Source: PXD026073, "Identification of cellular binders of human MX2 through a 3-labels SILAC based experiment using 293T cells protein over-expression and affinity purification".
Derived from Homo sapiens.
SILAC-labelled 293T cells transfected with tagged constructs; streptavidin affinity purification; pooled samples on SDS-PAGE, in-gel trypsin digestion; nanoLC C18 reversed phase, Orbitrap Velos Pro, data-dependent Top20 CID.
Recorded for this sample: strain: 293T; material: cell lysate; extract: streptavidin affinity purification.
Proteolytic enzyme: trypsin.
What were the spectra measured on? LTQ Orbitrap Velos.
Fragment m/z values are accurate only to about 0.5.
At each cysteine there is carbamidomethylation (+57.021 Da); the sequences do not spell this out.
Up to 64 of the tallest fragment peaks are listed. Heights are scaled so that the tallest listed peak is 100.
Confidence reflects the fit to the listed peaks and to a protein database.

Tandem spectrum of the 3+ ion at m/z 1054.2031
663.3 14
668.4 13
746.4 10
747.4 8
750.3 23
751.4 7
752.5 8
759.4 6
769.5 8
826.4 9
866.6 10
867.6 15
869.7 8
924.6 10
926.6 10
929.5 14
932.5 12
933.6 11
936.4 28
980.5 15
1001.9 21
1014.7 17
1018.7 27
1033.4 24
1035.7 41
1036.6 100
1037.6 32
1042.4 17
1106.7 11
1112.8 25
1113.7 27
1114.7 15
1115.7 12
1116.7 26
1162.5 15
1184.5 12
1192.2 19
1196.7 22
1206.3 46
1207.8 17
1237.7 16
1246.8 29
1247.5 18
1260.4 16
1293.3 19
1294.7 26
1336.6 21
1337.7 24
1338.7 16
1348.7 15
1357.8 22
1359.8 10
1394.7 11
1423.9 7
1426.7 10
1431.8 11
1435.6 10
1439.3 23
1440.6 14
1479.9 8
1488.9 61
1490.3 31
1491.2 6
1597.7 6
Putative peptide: TLVQLLTCSPQDQLQSGELLWSSEYVR[Label:13C(6)15N(4)]
Probability: 0.99
Mods: a heavy SILAC label on R27 | Intensity explained: 38% | Backbone bonds with an ion: 15 of 26 | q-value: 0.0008 | Measured neutral mass: 3159.587 Da | Stretches of unproven order: T1-L6, S9-P10, Q11-L14, G17-E18
Peak labels: 663.3 -> y5, 668.4 -> b6, 750.3 -> y6, 752.5 -> b7-NH3, 769.5 -> b7, 926.6 -> b17-H2O^2, 929.5 -> b8, 936.4 -> y7, 1113.7 -> b10, 1114.7 -> b10 isotope, 1116.7 -> y19^2, 1162.5 -> y9, 1196.7 -> y20^2, 1206.3 -> b21^2, 1247.5 -> y21^2, 1293.3 -> b23^2, 1348.7 -> y11, 1357.8 -> b24^2, 1435.6 -> y12, 1439.3 -> b25^2, 1479.9 -> b26-H2O^2, 1488.9 -> b26^2, 1597.7 -> b14